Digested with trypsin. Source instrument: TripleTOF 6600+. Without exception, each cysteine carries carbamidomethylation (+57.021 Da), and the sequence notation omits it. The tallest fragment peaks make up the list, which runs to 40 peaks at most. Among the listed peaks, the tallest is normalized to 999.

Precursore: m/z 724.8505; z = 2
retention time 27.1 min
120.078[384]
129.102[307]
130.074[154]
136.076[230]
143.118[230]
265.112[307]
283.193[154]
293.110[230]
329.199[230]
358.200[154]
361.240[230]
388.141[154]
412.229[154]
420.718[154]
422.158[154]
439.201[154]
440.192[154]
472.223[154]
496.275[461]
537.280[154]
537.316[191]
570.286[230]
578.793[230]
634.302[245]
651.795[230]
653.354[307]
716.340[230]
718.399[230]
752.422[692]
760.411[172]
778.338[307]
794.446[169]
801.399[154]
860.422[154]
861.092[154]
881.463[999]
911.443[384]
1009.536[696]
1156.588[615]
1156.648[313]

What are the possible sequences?
- EYFQEVYELTK (confidence 99%)

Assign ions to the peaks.
120.078 -> F immonium, 129.102 -> y1-H2O, 136.076 -> Y immonium, 293.110 -> b2, 361.240 -> y3, 439.201 -> internal-YFQ, 570.286 -> y9-NH3++, 578.793 -> y9++, 653.354 -> y5, 716.340 -> precursor-NH3++, 752.422 -> y6, 778.338 -> b6-H2O, 881.463 -> y7, 1009.536 -> y8, 1156.588 -> y9

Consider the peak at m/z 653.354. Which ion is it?
Ion y5 is the peak at m/z 653.354: the last 5 residues (YELTK), charge 1+.